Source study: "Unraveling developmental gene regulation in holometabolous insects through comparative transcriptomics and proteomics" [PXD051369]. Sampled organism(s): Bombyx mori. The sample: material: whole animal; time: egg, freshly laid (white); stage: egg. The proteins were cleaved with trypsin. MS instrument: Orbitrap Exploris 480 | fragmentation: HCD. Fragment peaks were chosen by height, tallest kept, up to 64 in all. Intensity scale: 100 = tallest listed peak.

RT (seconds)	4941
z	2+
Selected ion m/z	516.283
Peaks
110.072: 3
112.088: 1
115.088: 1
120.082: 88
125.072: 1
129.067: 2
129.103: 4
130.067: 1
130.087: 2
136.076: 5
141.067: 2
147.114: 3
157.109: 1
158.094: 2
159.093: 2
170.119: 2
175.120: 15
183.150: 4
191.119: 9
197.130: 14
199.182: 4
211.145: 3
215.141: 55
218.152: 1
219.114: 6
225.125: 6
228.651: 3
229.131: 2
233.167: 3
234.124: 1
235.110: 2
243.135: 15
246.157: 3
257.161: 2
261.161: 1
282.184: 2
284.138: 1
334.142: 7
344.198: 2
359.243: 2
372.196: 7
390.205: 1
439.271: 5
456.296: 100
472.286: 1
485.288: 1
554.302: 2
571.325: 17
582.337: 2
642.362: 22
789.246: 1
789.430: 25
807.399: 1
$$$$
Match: ELFADPIAR
Conf.: 99%
Alternatives: -
Monoisotopic mass: 1030.5447 Da | Bonds covered: 7 of 8
Ions assigned: 112.09: Imm-R-NH3; 120.08: Imm-F; 157.11: y(1)-H2O; 158.09: y(1)-NH3; 175.12: y(1); 183.15: int PI-CO; 191.12: int FA-CO; 211.15: int PI; 215.14: a(2); 219.11: int FA; 225.13: b(2)-H2O; 228.65: y(4)++; 229.13: y(2)-NH3; 233.17: int LF-CO; 243.14: b(2); 246.16: y(2); 261.16: int LF; 282.18: int PIA; 334.14: int FAD; 359.24: y(3); 372.20: b(3)-H2O; 390.21: b(3); 439.27: y(4)-NH3; 456.30: y(4); 554.30: y(5)-NH3; 571.33: y(5); 642.36: y(6); 789.43: y(7)